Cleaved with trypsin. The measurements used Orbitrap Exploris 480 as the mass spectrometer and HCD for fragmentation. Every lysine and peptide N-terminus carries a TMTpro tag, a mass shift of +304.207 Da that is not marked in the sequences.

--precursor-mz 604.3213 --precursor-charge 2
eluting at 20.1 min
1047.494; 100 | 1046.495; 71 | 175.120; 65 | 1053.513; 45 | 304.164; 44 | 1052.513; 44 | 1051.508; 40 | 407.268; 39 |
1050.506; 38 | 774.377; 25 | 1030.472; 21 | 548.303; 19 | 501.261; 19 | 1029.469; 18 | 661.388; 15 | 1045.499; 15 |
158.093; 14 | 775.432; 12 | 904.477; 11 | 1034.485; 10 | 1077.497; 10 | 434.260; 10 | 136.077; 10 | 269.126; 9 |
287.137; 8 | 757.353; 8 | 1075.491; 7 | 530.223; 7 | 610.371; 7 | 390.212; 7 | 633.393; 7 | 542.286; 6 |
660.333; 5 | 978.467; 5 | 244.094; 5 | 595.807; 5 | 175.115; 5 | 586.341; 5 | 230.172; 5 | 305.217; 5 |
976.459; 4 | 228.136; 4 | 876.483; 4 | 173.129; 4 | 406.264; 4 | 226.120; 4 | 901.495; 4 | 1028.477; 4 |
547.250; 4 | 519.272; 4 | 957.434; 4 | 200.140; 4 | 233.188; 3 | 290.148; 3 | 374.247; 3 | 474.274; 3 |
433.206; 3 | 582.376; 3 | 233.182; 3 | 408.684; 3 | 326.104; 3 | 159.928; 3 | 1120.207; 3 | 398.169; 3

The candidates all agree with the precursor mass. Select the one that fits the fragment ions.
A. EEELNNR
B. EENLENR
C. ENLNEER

ENLNEER, option C. Matched b and y ions per candidate: 3 for A, 3 for B and 11 for C.

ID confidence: confident, 99%
Interpreted peaks: 158.093 y1-NH3, 175.120 y1, 287.137 y2-NH3, 304.164 y2, 305.217 whole tag, 406.264 a1, 433.206 y3, 434.260 b1, 530.223 y4-NH3, 547.250 y4, 548.303 b2, 595.807 prec-NH3++, 633.393 a3, 660.333 y5, 661.388 b3, 757.353 y6-NH3, 774.377 y6, 775.432 b4, 876.483 a5, 904.477 b5